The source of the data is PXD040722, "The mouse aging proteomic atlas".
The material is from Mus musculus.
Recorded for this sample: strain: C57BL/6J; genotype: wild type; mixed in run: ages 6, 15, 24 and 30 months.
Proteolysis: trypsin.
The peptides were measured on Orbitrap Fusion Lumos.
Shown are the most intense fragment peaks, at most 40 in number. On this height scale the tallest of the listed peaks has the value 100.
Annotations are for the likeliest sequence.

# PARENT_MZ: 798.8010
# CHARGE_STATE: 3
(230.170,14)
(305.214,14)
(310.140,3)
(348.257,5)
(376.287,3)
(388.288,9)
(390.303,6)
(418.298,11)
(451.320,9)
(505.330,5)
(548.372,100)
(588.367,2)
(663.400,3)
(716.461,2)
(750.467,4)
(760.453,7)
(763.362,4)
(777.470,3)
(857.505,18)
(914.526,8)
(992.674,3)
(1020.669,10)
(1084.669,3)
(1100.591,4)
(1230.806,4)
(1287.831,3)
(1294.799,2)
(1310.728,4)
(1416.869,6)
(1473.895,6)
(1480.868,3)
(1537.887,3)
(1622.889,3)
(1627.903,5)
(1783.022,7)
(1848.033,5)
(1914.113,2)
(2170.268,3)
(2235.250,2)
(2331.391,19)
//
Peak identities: 451.320 y1 +K[TMTpro], 548.372 y2 +P, 663.400 y3 +D, 760.453 y4 +P, 857.505 y5 +P, 914.526 y6 +G, 1100.591 y8 +GE, 1310.728 y10 +PL, 418.298 b1 +[TMTpro]-L, 505.330 b2 +S, 1084.669 b4 +M[Oxidation]K[TMTpro], 1294.799 b6 +PL, 1480.868 b8 +GE, 1537.887 b9 +G, 588.367 b3-64, 1020.669 b4-64, 1230.806 b6-64, 1287.831 b7-64, 1416.869 b8-64, 1473.895 b9-64, 1783.022 b12-64, 390.303 a1, 777.470 p-64^3+, 310.140 PPD internal, 305.214 tag ion
Candidates: {"[TMTpro]-LSM[Oxidation]K[TMTpro]PLGEGPPDPK[TMTpro]": "99%"}
Modifications: a TMTpro tag on the N-terminus, oxidation on M3, a TMTpro tag on K4 and a TMTpro tag on K14
Error: +0.1 ppm
Share of listed intensity explained: 74%
Cleavages seen: 10 of 13
From protein: Brefeldin A-inhibited guanine nucleotide-exchange protein 2 (Arfgef2, A2A5R2)
Protein positions: 391-404
Measured neutral mass: 2393.381 Da
Order not shown by the fragments: M3-K4, P5-L6, G7-E8